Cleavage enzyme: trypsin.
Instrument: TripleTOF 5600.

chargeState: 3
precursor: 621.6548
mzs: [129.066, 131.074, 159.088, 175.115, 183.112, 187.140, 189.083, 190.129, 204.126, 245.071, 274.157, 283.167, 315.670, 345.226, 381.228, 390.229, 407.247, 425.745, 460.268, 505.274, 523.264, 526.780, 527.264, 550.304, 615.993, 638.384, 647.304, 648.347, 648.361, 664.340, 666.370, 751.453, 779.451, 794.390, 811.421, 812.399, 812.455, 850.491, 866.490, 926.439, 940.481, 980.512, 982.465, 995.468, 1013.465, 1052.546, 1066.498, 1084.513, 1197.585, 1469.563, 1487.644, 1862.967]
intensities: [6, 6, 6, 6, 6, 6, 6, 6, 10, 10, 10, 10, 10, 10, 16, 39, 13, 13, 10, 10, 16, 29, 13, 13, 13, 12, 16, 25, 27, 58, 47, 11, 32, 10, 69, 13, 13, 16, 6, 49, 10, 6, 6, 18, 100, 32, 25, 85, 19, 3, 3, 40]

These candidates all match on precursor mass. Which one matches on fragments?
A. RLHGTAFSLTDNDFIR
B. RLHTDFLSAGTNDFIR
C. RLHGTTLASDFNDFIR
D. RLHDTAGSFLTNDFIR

Choose C, RLHGTTLASDFNDFIR. The counts of b and y ions that match are 5 for A, 4 for B, 17 for C and 4 for D.

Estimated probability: 99%
Annotation: 204.13 = b3 2+, 274.16 = b5-H2O 2+, 283.17 = b5 2+, 381.23 = b7-H2O 2+, 390.23 = b7 2+, 407.25 = b3, 425.75 = b8 2+, 460.27 = b9-H2O 2+, 526.78 = b10 2+, 550.30 = y4, 647.30 = y5-NH3, 648.36 = b6-H2O, 664.34 = y5, 666.37 = b6, 751.45 = a7, 779.45 = b7, 794.39 = y6-NH3, 811.42 = y6, 850.49 = b8, 926.44 = y7, 995.47 = y8-H2O, 1013.47 = y8, 1052.55 = b10, 1066.50 = y9-H2O, 1084.51 = y9, 1197.59 = y10